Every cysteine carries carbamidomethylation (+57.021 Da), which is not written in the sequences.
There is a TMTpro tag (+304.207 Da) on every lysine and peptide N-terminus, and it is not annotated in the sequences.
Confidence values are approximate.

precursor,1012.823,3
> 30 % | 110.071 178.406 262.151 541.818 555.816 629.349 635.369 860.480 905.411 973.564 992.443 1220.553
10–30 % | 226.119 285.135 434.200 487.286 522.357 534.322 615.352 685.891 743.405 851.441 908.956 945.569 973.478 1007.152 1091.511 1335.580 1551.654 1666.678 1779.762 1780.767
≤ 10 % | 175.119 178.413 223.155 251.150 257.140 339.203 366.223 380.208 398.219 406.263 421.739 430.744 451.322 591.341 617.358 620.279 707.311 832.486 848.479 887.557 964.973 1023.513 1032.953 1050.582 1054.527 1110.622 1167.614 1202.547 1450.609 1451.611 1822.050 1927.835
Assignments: y1 +R at 175.119, y2 +S at 262.151, y4 +GD at 434.200, y5 +W at 620.279, y6 +S at 707.311, y8 +PT at 905.411, y9 +S at 992.443, y10 +V at 1091.511, y11 +E at 1220.553, y12 +D at 1335.580, y13 +D at 1450.609, y14 +T at 1551.654, y15 +D at 1666.678, y16 +L at 1779.762, b1 +T at 406.263, b2 +Q at 534.322, b3 +T at 635.369, b5 +PQ at 860.480, b6 +L at 973.564, b7 +H at 1110.622, b7^2 at 555.816, b8^2 +F at 629.349, b9^2 +L at 685.891, b10^2 +D at 743.405, b12^2 +TD at 851.441, b13^2 +D at 908.956, b14^2 +E at 973.478, y11-H2O at 1202.547, b3-H2O at 617.358, b14-NH3^2 at 964.973, a5 at 832.486, a6 at 945.569, parent-NH3^3 at 1007.152, internal-LH-CO at 223.155, internal-PQ at 226.119, internal-LH at 251.150, internal-HF-CO at 257.140, internal-HF at 285.135, internal-PQL at 339.203, internal-LHF at 398.219, H immonium at 110.071, y13 13C at 1451.611, y16 13C at 1780.767
Peptide call: TQTPQLHFLDTDDEVSPTSWGDSR
Assignment confidence: 0.99
Next best: none found
Formula: C125[13C]7H199N33[15N]2O47 | Calculated monoisotopic mass: 3035.4433 Da | Bond coverage: 20 of 23 | Protein: Telomerase-binding protein EST1A (SMG6, Q86US8) | Observed mass: 3035.447 Da | Residues the ladder does not order: P4-Q5, P17-T18, G21-D22

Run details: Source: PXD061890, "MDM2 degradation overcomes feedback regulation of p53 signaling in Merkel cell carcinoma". The sample was taken from Homo sapiens. Protein digestion was performed with trypsin. The peptide ions were fragmented by HCD; the mass spectrometer was Orbitrap Fusion Lumos.